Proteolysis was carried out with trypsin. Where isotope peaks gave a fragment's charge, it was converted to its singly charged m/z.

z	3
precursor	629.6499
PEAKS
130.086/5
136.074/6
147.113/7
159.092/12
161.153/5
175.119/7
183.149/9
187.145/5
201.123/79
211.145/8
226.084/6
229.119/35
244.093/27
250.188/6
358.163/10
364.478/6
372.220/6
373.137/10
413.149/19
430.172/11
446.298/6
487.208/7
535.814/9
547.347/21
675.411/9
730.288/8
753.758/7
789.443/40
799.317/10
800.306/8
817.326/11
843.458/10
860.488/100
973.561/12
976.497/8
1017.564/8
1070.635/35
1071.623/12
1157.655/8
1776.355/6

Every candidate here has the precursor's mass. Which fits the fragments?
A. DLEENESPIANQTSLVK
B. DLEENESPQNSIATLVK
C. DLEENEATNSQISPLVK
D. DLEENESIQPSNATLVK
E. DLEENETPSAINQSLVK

Best fit: A
b and y ions with a match: 15 for A, 10 for B, 6 for C, 9 for D and 7 for E.

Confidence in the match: almost certain, 99%
Assignments: y1-17 at 130.086, y1 at 147.113, internal PI-28 at 183.149, a2 at 201.123, internal PI at 211.145, internal EN-18 at 226.084, b2 at 229.119, internal EN at 244.093, b3 at 358.163, internal EEN at 373.137, y4 at 446.298, b4 at 487.208, y10^2+ at 535.814, y5 at 547.347, y6 at 675.411, b6 at 730.288, y7 at 789.443, b7-18 at 799.317, b7-17 at 800.306, b7 at 817.326, y8-17 at 843.458, y8 at 860.488, y9 at 973.561, y10 at 1070.635, y11 at 1157.655